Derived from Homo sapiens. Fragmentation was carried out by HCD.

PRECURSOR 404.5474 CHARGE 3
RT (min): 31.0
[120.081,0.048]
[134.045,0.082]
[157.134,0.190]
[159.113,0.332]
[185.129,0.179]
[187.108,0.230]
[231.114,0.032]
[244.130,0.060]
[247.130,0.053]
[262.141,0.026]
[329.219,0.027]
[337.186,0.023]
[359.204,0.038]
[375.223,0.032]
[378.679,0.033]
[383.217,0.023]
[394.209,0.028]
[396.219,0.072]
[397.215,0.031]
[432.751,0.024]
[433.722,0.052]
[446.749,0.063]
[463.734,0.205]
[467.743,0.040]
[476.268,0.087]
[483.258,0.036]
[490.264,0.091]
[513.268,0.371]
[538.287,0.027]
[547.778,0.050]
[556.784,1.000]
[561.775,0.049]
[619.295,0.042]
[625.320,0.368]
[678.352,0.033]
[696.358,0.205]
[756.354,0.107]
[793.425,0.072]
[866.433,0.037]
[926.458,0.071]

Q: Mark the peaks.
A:
134.045 y1
159.113 a2
187.108 b2
244.130 int. SVG
247.130 y2
378.679 y6^2
463.734 y8^2
483.258 b9^2
513.268 y9^2
547.778 y10-18^2
556.784 y10^2
619.295 y5
756.354 y6
926.458 y8

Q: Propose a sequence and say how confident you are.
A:
#1 VSVGIHKEDID (99%)